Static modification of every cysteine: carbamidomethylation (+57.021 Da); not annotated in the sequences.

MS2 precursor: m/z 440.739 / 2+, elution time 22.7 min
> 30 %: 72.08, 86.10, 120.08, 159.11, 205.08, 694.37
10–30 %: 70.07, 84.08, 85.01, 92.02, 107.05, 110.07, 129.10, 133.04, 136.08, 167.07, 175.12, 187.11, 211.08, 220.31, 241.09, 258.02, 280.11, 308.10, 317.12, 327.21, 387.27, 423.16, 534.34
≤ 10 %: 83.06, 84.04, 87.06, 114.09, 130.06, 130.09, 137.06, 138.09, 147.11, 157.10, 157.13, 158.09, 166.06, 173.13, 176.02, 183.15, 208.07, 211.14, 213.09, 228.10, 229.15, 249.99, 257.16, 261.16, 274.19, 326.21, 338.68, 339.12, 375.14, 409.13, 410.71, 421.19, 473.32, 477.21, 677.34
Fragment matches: 72.08 immonium V | 86.10 immonium L/I | 120.08 immonium F | 133.04 immonium C(cam) | 158.09 y1-NH3 | 159.11 a2 | 175.12 y1 | 187.11 b2 | 257.16 y2-NH3 | 261.16 internal FL | 274.19 y2 | 280.11 internal CF-CO | 308.10 internal CF | 387.27 y3 | 421.19 internal CFL | 534.34 y4 | 677.34 y5-NH3 | 694.37 y5
Assignment: SVCFLVR
Confidence: confident
Could also be: none
PTMs: only the fixed ones
Monoisotopic mass: 879.4637 Da
Matched intensity: 49%
Bonds covered: 5 of 6
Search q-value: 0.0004
Taxon: Saccharomyces cerevisiae
Stretches of unproven order: S1-V2

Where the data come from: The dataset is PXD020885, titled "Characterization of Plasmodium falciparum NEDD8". Source organism: Saccharomyces cerevisiae. Conditions of this sample: strain: BY4741; material: anti-HA immunoprecipitate of cell lysate; genotype: rub1 deletion expressing HA-tagged P. falciparum NEDD8; treatment: anti-HA immunoprecipitation; medium: YPD; extract: in-gel tryptic digest. Enzyme: trypsin. Instrument and fragmentation method: Q Exactive HF, HCD.